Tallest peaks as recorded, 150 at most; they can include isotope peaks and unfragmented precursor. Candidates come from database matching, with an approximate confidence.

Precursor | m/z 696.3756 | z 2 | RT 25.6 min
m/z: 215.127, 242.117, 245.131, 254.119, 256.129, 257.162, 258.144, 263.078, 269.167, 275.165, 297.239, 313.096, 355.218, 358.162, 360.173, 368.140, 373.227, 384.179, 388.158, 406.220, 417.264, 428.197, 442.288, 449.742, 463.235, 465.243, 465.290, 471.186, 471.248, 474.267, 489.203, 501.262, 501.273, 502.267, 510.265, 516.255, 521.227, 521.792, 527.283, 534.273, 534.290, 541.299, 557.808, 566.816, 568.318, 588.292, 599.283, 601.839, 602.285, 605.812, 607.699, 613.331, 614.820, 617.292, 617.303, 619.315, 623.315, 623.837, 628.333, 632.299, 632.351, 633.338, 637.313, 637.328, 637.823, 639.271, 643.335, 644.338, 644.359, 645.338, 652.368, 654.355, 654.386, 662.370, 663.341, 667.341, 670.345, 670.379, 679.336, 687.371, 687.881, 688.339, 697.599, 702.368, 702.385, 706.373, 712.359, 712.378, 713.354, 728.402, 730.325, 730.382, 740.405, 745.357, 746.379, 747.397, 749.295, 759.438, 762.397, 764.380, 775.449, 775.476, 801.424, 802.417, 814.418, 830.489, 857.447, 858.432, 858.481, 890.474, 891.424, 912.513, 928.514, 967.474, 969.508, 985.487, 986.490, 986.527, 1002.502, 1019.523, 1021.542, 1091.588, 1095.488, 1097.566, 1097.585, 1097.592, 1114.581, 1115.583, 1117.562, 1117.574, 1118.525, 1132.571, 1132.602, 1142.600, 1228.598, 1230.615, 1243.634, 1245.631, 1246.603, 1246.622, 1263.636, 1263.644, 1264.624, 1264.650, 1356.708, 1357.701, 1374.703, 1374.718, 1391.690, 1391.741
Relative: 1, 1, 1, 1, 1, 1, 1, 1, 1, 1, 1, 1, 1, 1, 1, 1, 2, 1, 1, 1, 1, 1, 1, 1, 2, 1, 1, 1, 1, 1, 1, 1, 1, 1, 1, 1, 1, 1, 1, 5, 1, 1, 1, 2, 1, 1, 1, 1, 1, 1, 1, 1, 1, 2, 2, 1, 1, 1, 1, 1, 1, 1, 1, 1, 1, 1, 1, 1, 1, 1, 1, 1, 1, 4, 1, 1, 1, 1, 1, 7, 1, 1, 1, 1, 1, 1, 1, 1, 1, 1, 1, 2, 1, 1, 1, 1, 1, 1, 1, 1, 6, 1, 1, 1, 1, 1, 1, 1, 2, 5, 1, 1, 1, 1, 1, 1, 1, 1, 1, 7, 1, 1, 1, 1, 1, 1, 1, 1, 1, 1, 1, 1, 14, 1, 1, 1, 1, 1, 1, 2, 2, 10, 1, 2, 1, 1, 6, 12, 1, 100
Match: KMLEDLKAGMQK (prob. 0.99)
Modifications: none; Chemical formula: C59H106N16O18S2; Precursor mass error: +3.9 ppm; Share of listed intensity explained: 72%; Bond coverage: 11 of 11; Order not fixed by the main ion series: none
Fragment annotation: 406.220 -> y_3; 463.235 -> y_4; 534.273 -> y_5; 662.370 -> y_6; 775.449 -> y_7; 890.474 -> y_8; 1019.523 -> y_9; 510.265 -> y_9^2+; 1132.602 -> y_10; 566.816 -> y_10^2+; 1263.644 -> y_11; 373.227 -> b_3; 617.292 -> b_5; 730.382 -> b_6; 858.481 -> b_7; 986.527 -> b_9; 1117.574 -> b_10; 1245.631 -> b_11; 623.315 -> b_11^2+; 257.162 -> y_2-18; 258.144 -> y_2-17; 1002.502 -> y_9-17; 501.262 -> y_9-18^2+; 1114.581 -> y_10-18; 1115.583 -> y_10-17; 557.808 -> y_10-18^2+; 1246.622 -> y_11-17; 355.218 -> b_3-18; 599.283 -> b_5-18; 712.378 -> b_6-18; 713.354 -> b_6-17; 969.508 -> b_9-17; 1228.598 -> b_11-17; 702.385 -> a_6; 687.371 -> precursor-18^2+; 1391.741 -> precursor; 358.162 -> internal LED; 471.248 -> internal LEDL; 489.203 -> internal MLED; 1264.650 -> y_11 iso1

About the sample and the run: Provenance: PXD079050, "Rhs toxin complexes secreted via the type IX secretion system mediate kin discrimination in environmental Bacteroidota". The sample originates from Chryseobacterium nematophagum. The sample: material: culture supernatant (secreted proteins); time: overnight culture; extract: TCA precipitation. Protein cleavage by trypsin. What were the spectra measured on? timsTOF HT.